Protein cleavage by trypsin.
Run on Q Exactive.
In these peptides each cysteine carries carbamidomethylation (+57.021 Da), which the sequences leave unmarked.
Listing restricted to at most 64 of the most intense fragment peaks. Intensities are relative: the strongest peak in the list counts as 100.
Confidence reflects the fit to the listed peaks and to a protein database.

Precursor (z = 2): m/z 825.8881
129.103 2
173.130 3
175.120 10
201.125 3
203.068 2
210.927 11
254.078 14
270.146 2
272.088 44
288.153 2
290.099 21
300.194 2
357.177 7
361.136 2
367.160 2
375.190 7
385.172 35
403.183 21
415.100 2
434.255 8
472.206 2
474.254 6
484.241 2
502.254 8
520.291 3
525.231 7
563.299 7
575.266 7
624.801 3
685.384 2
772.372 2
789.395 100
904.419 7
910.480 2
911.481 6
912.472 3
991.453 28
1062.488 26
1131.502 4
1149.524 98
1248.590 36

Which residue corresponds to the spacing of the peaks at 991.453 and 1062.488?
That is a gap of 71.035, so it matches alanine (A) (residue mass 71.037).

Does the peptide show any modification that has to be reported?
No modification to report.

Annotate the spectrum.
173.130 SL-28 internal, 175.120 y1, 201.125 SL internal, 203.068 b2, 272.088 b3-18, 290.099 b3, 300.194 SLV internal, 361.136 SASD internal, 375.190 a4, 385.172 b4-18, 403.183 b4, 434.255 y3, 474.254 a5, 484.241 b5-18, 502.254 b5, 563.299 y4, 575.266 y10(2+), 624.801 y11(2+), 772.372 y6-17, 789.395 y6, 904.419 y7, 991.453 y8, 1062.488 y9, 1131.502 y10-18, 1149.524 y10, 1248.590 y11

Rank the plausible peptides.
DSSLVSASDPEEMKR 0.99

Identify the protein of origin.
DUF2853 domain-containing protein (BruAb1_1395, Q57CA8), residues 35 to 49.

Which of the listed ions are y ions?
y1, y3, y4, y6, y7, y8, y9, y10 and y11.